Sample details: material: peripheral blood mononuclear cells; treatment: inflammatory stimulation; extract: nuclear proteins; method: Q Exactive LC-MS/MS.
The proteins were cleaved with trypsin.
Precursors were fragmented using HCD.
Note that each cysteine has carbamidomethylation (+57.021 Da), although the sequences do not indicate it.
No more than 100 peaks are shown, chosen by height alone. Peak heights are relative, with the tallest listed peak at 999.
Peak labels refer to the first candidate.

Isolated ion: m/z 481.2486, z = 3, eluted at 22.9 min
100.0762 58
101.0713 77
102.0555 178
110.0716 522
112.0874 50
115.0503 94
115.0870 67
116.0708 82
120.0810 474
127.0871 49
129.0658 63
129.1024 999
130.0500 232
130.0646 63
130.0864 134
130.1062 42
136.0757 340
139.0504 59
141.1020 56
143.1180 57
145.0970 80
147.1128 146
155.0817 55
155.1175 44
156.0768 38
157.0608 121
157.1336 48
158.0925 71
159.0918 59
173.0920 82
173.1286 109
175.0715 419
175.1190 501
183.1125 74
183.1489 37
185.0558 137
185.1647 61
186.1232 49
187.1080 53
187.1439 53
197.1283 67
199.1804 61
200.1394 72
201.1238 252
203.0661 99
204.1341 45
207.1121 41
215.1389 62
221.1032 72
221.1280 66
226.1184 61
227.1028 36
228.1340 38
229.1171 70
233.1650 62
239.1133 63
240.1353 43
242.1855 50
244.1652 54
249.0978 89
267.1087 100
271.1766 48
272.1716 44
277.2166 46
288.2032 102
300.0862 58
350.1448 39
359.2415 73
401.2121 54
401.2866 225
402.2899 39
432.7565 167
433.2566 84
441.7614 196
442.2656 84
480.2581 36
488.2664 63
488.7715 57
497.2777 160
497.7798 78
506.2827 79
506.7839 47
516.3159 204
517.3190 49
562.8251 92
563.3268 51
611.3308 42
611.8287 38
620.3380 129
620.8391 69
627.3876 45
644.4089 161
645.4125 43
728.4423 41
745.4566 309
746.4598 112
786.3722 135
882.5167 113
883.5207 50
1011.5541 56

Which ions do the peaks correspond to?
y1 at 175.1190 | y2 at 288.2032 | y3 at 401.2866 | y4 at 516.3159 | y5 at 644.4089 | y6 at 745.4566 | y7 at 882.5167 | y7++ at 441.7614 | y8 at 1011.5541 | y8++ at 506.2827 | y9++ at 562.8251 | y10++ at 620.3380 | b2 at 203.0661 | y1-NH3 at 158.0925 | y2-NH3 at 271.1766 | y5-NH3 at 627.3876 | y7-H2O++ at 432.7565 | y8-H2O++ at 497.2777 | y10-H2O++ at 611.3308 | b2-H2O at 185.0558 | b3-H2O at 300.0862 | a2 at 175.0715 | E immonium at 102.0555 | H immonium at 110.0716 | R-NH3 immonium at 112.0874 | y3 isotope at 402.2899 | y7-H2O++ isotope at 433.2566 | y7++ isotope at 442.2656 | y8-H2O++ isotope at 497.7798 | y8++ isotope at 506.7839 | y4 isotope at 517.3190 | y9++ isotope at 563.3268 | y10-H2O++ isotope at 611.8287 | y10++ isotope at 620.8391 | y5 isotope at 645.4125 | y6 isotope at 746.4598 | y7 isotope at 883.5207

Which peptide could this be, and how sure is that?
DSDIEHTKDILR 99%

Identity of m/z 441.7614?
The ion y7++ gives the peak at m/z 441.7614; it corresponds to the last 7 residues (HTKDILR), charge 2+.

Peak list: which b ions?
b2.

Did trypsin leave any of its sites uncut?
1, namely after K8.